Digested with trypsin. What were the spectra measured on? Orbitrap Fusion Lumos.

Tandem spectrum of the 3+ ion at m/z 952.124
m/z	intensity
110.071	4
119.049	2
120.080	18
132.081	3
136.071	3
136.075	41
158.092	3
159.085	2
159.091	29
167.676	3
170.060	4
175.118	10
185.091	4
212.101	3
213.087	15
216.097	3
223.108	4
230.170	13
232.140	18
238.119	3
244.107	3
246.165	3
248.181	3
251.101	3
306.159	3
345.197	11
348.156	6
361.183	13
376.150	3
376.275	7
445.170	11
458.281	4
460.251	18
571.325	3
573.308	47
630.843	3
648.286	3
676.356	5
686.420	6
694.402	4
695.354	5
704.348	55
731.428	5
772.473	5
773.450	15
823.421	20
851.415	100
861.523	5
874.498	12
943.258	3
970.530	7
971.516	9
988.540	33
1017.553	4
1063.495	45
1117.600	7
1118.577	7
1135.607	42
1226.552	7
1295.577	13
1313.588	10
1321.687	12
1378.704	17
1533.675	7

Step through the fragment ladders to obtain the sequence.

The precursor at m/z 952.124, charge 3+, has a neutral mass of 2853.350 Da.

Start at 19.018 (water plus a proton) and follow the y series from the C-terminus:
y1 175.118: +156.100 = R
y2 232.140: +57.022 = G
y3 361.183: +129.043 = E
y4 460.251: +99.068 = V
y6 686.420: +226.169 = maybe L/I + L/I
y7 773.450: +87.030 = S
y8 874.498: +101.048 = T
y9 988.540: +114.042 = N
y10 1135.607: +147.067 = F
y11 1321.687: +186.080 = W
y12 1378.704: +57.017 = G
Last y ion to MH+: 1475.65 = a gap, not read here

b series, N-terminal end first, starting from the mass of a proton (1.007):
b1 345.197: +344.190 = D with the terminal +229.16
b2 458.281: +113.084 = L/I
b3 573.308: +115.027 = D
b4 704.348: +131.040 = M
b5 851.415: +147.067 = F
b7 1063.495: +212.080 = possibly D + P
b8 1226.552: +163.057 = Y
b9 1313.588: +87.036 = S
b11 1533.675: +220.087 = possibly G + Y

Joining the ladders at b 1313.588 and y 1378.704: 163.07 = Y

From these steps alone: [TMT6plex]-DLDMF[212.080 Da]YSYGWFNTS[226.169 Da]VEGR. Mass does not tell L from I, so L stands for either.

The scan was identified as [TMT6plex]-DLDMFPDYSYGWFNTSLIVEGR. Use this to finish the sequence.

- PD: calculated 212.080, observed 212.080
- LI: calculated 226.168, observed 226.169
Peptide mass: 2853.352 Da (calculated).

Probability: 99%
Interpreted peaks:
851.42,b5
704.35,b4
573.31,b3
1063.50,b7
1135.61,y10
136.08,immonium Y
988.54,y9
159.09,immonium W
823.42,a5
460.25,y4
120.08,immonium F
232.14,y2
1378.70,y12
213.09,internal PD
773.45,y7
1295.58,b9-H2O
361.18,y3
230.17,whole tag
874.50,y8
1321.69,y11
345.20,b1
175.12,y1
1313.59,b9
971.52,y9-NH3
1533.68,b11
1226.55,b8
1117.60,y10-H2O
970.53,y9-H2O
1118.58,y10-NH3
686.42,y6
676.36,a4
185.09,internal PD-CO
223.11,internal YS-CO
458.28,b2
251.10,internal YS
376.15,internal PDY
216.10,internal NT
244.11,internal GW
158.09,y1-NH3